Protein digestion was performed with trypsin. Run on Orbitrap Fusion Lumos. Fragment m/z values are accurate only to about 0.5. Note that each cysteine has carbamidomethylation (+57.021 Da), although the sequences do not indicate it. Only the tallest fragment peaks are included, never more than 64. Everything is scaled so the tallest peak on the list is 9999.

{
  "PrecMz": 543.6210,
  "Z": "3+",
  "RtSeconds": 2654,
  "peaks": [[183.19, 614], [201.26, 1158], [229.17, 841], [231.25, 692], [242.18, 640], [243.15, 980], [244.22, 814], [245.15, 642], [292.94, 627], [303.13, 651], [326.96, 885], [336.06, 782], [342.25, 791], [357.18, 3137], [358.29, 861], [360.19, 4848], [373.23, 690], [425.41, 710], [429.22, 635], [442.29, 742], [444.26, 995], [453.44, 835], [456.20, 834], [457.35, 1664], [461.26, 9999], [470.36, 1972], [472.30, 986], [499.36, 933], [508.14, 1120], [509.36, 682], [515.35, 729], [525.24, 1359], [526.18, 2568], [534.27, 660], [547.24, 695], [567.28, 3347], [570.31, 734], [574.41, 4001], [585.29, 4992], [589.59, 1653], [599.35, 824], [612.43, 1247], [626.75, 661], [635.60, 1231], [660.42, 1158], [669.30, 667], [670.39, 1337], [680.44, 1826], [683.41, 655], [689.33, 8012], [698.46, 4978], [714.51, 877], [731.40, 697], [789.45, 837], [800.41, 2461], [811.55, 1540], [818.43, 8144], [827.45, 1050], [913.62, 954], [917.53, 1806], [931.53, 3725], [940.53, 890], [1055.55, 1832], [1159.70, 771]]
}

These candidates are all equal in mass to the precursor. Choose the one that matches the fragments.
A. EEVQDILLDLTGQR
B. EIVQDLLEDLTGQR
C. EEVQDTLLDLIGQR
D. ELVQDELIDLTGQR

Result: B, EIVQDLLEDLTGQR.

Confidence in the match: 0.99
Peak labels: {"y(4)": 461.26, "y(7)": 818.43, "y(6)": 689.33, "b(5)": 585.29, "b(6)": 698.46, "y(3)": 360.19, "y(5)": 574.41, "y(8)": 931.53, "b(5)-H2O": 567.28, "y(7)-H2O": 800.41, "b(4)": 470.36, "b(9)": 1055.55, "b(6)-H2O": 680.44, "y(8)-H2O++": 457.35, "b(7)": 811.55, "a(6)": 670.39, "b(11)++ or y(11)-H2O++": 635.60, "y(4)-NH3": 444.26, "b(2)": 243.15, "b(8)": 940.53, "y(10)": 1159.70, "a(4)": 442.29, "y(4)++": 231.25, "y(2)": 303.13}